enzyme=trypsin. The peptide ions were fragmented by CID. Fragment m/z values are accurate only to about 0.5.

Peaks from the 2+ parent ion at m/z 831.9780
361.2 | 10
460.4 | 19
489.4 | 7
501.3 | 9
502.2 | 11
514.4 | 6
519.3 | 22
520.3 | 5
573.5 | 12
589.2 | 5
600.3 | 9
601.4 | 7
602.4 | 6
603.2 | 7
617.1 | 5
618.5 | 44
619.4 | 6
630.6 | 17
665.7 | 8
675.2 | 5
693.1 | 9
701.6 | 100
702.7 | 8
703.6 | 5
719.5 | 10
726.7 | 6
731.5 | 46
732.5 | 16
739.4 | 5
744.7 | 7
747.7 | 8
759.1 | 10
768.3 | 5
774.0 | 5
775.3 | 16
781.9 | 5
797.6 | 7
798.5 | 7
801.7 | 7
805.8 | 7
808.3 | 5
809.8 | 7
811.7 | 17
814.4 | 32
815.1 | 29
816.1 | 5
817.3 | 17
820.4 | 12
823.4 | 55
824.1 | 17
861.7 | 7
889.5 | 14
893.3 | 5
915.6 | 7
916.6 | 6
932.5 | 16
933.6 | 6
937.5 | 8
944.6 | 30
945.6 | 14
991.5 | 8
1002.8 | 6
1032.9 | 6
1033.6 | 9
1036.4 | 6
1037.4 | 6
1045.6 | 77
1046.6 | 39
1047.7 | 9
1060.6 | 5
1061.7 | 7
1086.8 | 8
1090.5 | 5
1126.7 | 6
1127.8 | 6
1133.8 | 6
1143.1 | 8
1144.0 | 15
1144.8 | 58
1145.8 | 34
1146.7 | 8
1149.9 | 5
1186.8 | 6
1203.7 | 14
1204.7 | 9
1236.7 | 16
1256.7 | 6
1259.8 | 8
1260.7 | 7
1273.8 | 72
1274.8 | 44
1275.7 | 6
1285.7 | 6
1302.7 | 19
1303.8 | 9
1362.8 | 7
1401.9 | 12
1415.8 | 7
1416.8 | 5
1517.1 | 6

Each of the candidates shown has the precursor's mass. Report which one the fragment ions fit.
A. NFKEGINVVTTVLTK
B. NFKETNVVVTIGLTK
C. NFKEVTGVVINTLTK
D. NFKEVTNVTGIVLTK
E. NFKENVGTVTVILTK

D fits best. Matching b and y ions: 15 for A, 13 for B, 16 for C, 24 for D and 14 for E.

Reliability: 0.99
Interpreted peaks:
361.2	y(3)
460.4	y(4)
573.5	y(5)
630.6	y(6)
731.5	y(7)
944.6	y(9)
1045.6	y(10)
1144.8	y(11)
1273.8	y(12)
1401.9	y(13)
701.6	y(13) 2+
775.3	y(14) 2+
519.3	b(4)
618.5	b(5)
719.5	b(6)
932.5	b(8)
1033.6	b(9)
1090.5	b(10)
1203.7	b(11)
1302.7	b(12)
1415.8	b(13)
759.1	b(14) 2+
1126.7	y(11)-H2O
1256.7	y(12)-NH3
501.3	b(4)-H2O
502.2	b(4)-NH3
600.3	b(5)-H2O
915.6	b(8)-NH3
1285.7	b(12)-NH3
823.4	parent-H2O 2+
520.3	b(4) 13C
619.4	b(5) 13C
732.5	y(7) 13C
933.6	b(8) 13C
945.6	y(9) 13C
1046.6	y(10) 13C
1145.8	y(11) 13C
1204.7	b(11) 13C
1274.8	y(12) 13C
1303.8	b(12) 13C
1416.8	b(13) 13C